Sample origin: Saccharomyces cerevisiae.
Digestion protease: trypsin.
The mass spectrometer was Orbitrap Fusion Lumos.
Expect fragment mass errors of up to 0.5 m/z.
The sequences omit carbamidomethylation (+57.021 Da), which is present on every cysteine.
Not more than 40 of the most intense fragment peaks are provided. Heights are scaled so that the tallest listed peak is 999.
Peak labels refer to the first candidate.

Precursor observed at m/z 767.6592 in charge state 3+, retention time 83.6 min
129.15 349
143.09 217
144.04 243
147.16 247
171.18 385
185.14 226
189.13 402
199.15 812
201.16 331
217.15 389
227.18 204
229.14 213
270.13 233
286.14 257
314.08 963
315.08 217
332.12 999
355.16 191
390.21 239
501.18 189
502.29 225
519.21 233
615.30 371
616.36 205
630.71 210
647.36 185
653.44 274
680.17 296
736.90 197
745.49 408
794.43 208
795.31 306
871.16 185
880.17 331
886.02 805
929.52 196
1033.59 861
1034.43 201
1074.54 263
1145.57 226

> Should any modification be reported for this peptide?
Reportable modification: yes; phosphorylation on S13.

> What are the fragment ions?
147.16 y1 | 390.21 y3 | 519.21 y4 | 647.36 y5 | 680.17 y11^2 | 794.43 y13^2 | 217.15 b2 | 332.12 b3 | 502.29 b5 | 615.30 b6 | 129.15 y1-H2O | 501.18 y4-H2O | 1074.54 y9-H3PO4 | 1145.57 y10-H3PO4 | 630.71 y11-H3PO4^2 | 745.49 y13-H3PO4^2 | 795.31 y14-H3PO4^2 | 880.17 y16-H3PO4^2 | 199.15 b2-H2O | 314.08 b3-H2O | 189.13 a2

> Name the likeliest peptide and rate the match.
DTDIGLVNDDANS(ph)DEKENEK
P(correct): 99%